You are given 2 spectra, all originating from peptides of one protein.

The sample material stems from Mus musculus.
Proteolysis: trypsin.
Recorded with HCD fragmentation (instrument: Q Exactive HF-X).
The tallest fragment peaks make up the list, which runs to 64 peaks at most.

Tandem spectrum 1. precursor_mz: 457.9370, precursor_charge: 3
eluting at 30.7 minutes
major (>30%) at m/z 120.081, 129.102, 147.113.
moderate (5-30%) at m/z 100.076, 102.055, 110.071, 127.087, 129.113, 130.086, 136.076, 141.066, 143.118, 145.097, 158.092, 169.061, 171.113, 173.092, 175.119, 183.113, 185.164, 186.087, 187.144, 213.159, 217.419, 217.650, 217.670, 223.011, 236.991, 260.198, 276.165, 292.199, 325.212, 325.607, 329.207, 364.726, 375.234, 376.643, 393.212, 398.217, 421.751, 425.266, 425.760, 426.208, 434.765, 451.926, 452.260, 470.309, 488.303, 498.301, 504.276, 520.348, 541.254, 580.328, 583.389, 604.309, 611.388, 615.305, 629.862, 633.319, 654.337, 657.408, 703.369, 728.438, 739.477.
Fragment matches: 633.319 -> y5, 504.276 -> y4, 185.164 -> a2, 175.119 -> y1, 375.234 -> y3, 611.388 -> b5, 498.301 -> b4, 452.260 -> precursor-NH3+++, 739.477 -> b6, 213.159 -> b2, 583.389 -> a5, 629.862 -> y10++, 425.760 -> b7-H2O++, 615.305 -> y5-H2O, 434.765 -> b7++, 276.165 -> y2, 470.309 -> a4, 580.328 -> y9++, 102.055 -> immonium E, 158.092 -> y1-NH3, 451.926 -> precursor-H2O+++, 129.113 -> immonium R
Ranking:
1. LVRELKEEVTR (secure, 99%)

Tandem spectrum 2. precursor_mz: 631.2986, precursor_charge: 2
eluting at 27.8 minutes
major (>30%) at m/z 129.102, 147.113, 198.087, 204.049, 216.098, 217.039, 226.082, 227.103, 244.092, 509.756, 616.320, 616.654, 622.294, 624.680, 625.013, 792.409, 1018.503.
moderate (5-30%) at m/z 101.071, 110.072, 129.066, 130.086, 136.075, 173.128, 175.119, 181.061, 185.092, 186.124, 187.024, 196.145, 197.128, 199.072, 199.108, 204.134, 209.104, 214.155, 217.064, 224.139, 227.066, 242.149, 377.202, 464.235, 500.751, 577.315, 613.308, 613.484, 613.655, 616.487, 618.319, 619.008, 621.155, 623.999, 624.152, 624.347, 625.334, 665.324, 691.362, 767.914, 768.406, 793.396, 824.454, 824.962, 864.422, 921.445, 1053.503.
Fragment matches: 129.102 -> y1-H2O, 1018.503 -> y9, 509.756 -> y9++, 792.409 -> y7, 622.294 -> precursor-H2O++, 244.092 -> b2, 226.082 -> b2-H2O, 147.113 -> y1, 216.098 -> a2, 227.066 -> b2-NH3, 464.235 -> y4, 691.362 -> y6, 500.751 -> y9-H2O++, 921.445 -> y8, 130.086 -> y1-NH3, 101.071 -> a1, 577.315 -> y5, 377.202 -> y3
Ranking:
1. QDPETNLSTEK (secure, 99%)

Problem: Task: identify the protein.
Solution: Kinesin-like protein KIF1B (Kif1b, Q60575).